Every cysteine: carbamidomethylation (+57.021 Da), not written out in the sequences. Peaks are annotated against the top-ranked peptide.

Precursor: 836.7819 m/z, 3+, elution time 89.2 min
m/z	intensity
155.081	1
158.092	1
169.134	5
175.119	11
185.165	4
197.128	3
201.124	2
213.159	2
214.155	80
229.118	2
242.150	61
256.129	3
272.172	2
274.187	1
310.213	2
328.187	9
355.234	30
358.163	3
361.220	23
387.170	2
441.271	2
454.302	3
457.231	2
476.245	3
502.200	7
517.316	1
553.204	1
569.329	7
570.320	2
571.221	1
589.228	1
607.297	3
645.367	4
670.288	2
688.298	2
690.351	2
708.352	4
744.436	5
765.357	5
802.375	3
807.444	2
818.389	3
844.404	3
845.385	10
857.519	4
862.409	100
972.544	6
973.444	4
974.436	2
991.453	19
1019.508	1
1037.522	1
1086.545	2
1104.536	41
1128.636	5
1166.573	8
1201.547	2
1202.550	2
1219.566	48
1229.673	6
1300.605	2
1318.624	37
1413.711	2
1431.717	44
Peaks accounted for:
  175.119 y1 +R
  517.316 y4 +TQI
  645.367 y5 +Q
  744.436 y6 +V
  857.519 y7 +L
  972.544 y8 +D
  1128.636 y10 +GV
  1229.673 y11 +T
  242.150 b2 +LQ
  807.444 b7
  1037.522 b9 +TE
  1166.573 b10 +E
  158.092 y1-NH3
  690.351 b6-H2O
  1019.508 b9-H2O
  214.155 a2
  328.187 int. VDL
Candidate sequences:
#1 LQVEHTVTEEITGVDLVQTQIR (prob. 99%)
Molecular formula: C108H182N30O38
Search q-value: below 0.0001
Measured neutral mass: 2507.324 Da
Stretches of unproven order: L1-Q2, V3-V7, T8-E9, G13-V14, T19-I21

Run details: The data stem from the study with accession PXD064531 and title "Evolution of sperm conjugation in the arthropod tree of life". Experimental condition: organism: Cuerna striata; material: spermatostyles (pooled from several males); extract: SDS-PAGE gel slice, in-gel tryptic digest; fraction: gel slice 2. Digestion was done with trypsin. What were the spectra measured on? Orbitrap Fusion Lumos.